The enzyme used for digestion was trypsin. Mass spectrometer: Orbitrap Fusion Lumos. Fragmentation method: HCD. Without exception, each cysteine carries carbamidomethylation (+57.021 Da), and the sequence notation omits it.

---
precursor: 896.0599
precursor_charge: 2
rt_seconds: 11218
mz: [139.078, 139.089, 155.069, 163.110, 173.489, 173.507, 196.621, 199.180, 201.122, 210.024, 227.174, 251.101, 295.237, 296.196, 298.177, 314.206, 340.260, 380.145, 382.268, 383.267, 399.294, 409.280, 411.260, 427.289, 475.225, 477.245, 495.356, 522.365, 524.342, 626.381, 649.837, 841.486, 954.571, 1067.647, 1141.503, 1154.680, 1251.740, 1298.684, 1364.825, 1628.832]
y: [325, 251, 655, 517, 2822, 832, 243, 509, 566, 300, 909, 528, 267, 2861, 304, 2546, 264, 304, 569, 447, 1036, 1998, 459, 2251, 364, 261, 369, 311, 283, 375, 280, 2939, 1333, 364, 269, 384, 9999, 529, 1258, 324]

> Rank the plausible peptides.
ISIILPSLLPILSQQR
How sure: 0.99
Alternative assignments: none found

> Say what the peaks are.
841.486 [y7+] | 954.571 [y8+] | 1067.647 [y9+] | 1154.680 [y10+] | 1251.740 [y11+] | 626.381 [y11++] | 1364.825 [y12+] | 201.122 [b2+] | 314.206 [b3+] | 427.289 [b4+] | 296.196 [b3-H2O+] | 409.280 [b4-H2O+] | 522.365 [b5-H2O+] | 399.294 [a4+] | 199.180 [internal II-CO] | 227.174 [internal II] | 298.177 [internal LPS] | 340.260 [internal IIL] | 411.260 [internal ILPS]

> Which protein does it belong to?
CD180 antigen (Cd180, Q62192), residues 555 to 570.

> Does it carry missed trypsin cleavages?
None.